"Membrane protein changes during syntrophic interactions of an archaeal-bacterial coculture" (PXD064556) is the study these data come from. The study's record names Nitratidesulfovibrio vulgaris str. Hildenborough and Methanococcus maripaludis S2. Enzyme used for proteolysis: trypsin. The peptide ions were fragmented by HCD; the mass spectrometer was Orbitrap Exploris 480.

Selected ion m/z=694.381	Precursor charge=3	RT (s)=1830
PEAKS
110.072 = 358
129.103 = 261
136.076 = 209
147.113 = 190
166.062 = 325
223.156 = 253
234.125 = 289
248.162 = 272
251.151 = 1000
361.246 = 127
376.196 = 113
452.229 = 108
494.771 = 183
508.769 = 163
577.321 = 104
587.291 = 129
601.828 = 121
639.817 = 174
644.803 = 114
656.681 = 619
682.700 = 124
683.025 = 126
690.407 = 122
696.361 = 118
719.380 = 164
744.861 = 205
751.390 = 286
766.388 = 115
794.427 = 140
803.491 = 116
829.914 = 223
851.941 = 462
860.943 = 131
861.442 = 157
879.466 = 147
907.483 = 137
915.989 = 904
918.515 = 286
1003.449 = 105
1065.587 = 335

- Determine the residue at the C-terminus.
  Lysine, written K.

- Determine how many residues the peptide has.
  A total of 18 residues.

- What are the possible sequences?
  LHKDSINAHFDILSELTK, probability 99%

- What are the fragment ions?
  251.151 is b2 | 915.989 is y16++ | 656.681 is y17+++ | 851.941 is y15++ | 110.072 is imm(H) | 1065.587 is y9 | 918.515 is y8 | 248.162 is y2 | 129.103 is y1-H2O | 223.156 is a2 | 147.113 is y1 | 639.817 is b11++ | 508.769 is b9++ | 861.442 is b15++ 13C | 879.466 is b8 | 794.427 is y14++ | 907.483 is y16-NH3++ | 860.943 is b15++ | 361.246 is y3 | 690.407 is y6 | 601.828 is y10++ | 696.361 is b12++ | 803.491 is y7 | 577.321 is y5